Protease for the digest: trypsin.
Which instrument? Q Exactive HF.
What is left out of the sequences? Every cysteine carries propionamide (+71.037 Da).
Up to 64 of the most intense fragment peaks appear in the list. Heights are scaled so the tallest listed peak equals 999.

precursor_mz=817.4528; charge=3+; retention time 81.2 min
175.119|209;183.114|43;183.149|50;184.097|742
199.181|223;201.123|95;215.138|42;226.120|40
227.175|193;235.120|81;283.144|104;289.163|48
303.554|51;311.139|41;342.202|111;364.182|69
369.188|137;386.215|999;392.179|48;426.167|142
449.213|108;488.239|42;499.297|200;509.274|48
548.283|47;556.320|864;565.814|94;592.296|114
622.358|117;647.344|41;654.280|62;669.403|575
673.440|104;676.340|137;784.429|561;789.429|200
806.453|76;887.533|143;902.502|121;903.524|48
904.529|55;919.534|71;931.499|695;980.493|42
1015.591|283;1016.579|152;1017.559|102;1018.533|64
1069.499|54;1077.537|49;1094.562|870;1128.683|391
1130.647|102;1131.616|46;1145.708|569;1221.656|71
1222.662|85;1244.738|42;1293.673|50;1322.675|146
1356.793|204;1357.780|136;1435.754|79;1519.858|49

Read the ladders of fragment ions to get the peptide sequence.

Precursor m/z = 817.4528, charge = 3+, neutral mass = 2449.337 Da.

y ladder, starting at 19.018 for water plus a proton, read from the C-terminus:
y1 175.119: +156.101 = R
y2 289.163: +114.044 = N
y3 386.215: +97.052 = P
y4 499.297: +113.082 = L/I
y5 556.320: +57.023 = G
y6 669.403: +113.083 = L/I
y7 784.429: +115.026 = D
y8 931.499: +147.070 = F
y9 1094.562: +163.063 = Y
y? 1322.675: +228.113 = a gap that may be D + L/I, or E + V, or M + P (this step gives no order)
y? 1435.754: +113.079 = L/I
Beyond the last y ion, up to the whole peptide (MH+): 1014.59 = a gap of unknown composition

The b series is read from the N-terminus and starts from a proton (1.007):
b2 227.175: +226.168 = tentatively L/I + L/I
b? 673.440: +446.265 = a gap of unknown composition
b? 887.533: +214.093 = a gap that may be D + V (this step gives no order)
b? 1015.591: +128.058 = Q
b? 1128.683: +113.092 = L/I
b? 1356.793: +228.110 = a gap that may be D + L/I, or E + V, or M + P (this step gives no order)
b? 1519.858: +163.065 = Y

Reading, N- to C-terminus: (226.168 Da)(446.265 Da)(214.093 Da)QL(228.110 Da)YFDLGLPNR (unresolved stretches are given as masses). Each L may be isoleucine.

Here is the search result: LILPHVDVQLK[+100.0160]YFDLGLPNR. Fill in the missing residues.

226.168 = LI (calculated 226.168)
446.265 = LPHV (calculated 446.264)
214.093 = DV (calculated 214.095)
228.110 = K[+100.0160] (calculated 228.111)
Peptide mass: 2449.337 Da (calculated).

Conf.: 90%
Fragment matches: y1 175.119; a2 199.181; b2 227.175; int(PH) 235.120; int(YF-CO) 283.144; y2 289.163; int(YF) 311.139; int(LK[+100.0160]) 342.202; y3-NH3 369.188; y3 386.215; int(K[+100.0160]Y) 392.179; int(YFD) 426.167; int(PHVD) 449.213; y4 499.297; int(PHVDV) 548.283; y5 556.320; int(K[+100.0160]YFD) 654.280; y6 669.403; b6 673.440; int(PHVDVQ) 676.340; y7 784.429; b8 887.533; y8 931.499; b9 1015.591; y9-NH3 1077.537; y9 1094.562; b10 1128.683; y10 1322.675; b11 1356.793; y11 1435.754; b12 1519.858